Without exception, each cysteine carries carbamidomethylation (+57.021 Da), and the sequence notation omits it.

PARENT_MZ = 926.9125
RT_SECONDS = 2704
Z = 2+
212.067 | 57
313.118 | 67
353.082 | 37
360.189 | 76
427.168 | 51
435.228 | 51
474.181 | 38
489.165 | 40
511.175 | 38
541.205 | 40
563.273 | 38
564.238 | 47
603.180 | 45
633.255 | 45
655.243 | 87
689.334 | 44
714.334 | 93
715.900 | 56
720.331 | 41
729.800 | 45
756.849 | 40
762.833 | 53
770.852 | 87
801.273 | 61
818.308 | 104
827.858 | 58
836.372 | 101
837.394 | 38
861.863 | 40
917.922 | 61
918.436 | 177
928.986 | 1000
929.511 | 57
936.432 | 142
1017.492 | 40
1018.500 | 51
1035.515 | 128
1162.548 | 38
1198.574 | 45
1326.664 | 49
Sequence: ITYGQGSGTAVYNNNMY (very high)
Precursor mass error: +0.4 ppm | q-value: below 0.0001 | From protein: Olfactomedin-4 (OLFM4, Q6UX06) | Protein positions: 323-339 | Neutral mass: 1851.810 Da | Specificity: one end was not made by the enzyme
Ion assignments: 313.118 y2 | 360.189 b3-18 | 427.168 y3 | 435.228 b4 | 541.205 y4 | 563.273 b5 | 655.243 y5 | 689.334 b7-18 | 801.273 y6-17 | 818.308 y6 | 917.922 p-18^2+ | 918.436 b10-18 | 936.432 b10 | 1017.492 b11-18 | 1018.500 b11-17 | 1035.515 b11 | 1198.574 b12

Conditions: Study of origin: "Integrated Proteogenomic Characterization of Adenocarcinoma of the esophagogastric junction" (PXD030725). Species sampled: Homo sapiens. Recorded for this sample: material: esophagogastric junction tissue. The sample was digested using trypsin. Recorded on autoflex.